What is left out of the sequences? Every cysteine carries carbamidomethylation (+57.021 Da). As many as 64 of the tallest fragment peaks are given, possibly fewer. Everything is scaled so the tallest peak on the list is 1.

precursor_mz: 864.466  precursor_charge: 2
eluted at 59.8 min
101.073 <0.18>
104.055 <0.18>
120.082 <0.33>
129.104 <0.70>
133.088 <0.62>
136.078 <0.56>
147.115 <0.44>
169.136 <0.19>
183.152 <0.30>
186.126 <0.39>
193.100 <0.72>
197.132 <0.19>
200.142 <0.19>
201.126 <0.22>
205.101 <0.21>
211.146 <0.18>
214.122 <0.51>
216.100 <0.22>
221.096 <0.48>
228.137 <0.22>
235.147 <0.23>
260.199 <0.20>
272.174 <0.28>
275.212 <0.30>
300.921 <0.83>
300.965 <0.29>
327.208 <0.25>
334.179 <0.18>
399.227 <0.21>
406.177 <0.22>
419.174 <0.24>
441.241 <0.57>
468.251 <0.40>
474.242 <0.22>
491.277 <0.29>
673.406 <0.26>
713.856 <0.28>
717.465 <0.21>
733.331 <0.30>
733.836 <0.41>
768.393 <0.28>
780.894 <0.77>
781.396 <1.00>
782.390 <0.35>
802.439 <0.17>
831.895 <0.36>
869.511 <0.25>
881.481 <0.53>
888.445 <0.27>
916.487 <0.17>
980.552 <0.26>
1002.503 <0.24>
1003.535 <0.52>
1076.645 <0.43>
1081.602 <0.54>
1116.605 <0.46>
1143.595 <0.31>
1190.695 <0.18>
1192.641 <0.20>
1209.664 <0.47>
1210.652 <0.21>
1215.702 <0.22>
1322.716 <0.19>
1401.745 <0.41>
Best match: GFNSLQTVLNSVYGTK
Match confidence: high, 99%
PTMs: none; Molecular formula: C77H122N20O25; Monoisotopic mass: 1726.8890 Da; Intensity explained: 29%; Cleavages seen: 9 of 15; Neutral mass: 1726.917 Da
Peak labels:
- 147.12: y1
- 468.25: y4
- 768.39: y7
- 881.48: y8
- 441.24: y8²⁺
- 980.55: y9
- 1081.60: y10
- 1209.66: y11
- 205.10: b2
- 406.18: b4
- 129.10: y1-H2O
- 1192.64: y11-NH3
- 1143.60: b11-H2O
- 327.21: int(VLN)
- 101.07: immonium Q
- 120.08: immonium F
- 136.08: immonium Y

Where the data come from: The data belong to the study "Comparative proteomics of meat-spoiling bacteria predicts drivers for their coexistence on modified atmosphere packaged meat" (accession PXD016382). Proteolysis: trypsin. The mass spectrometer used was Q Exactive HF-X, with HCD as the fragmentation method.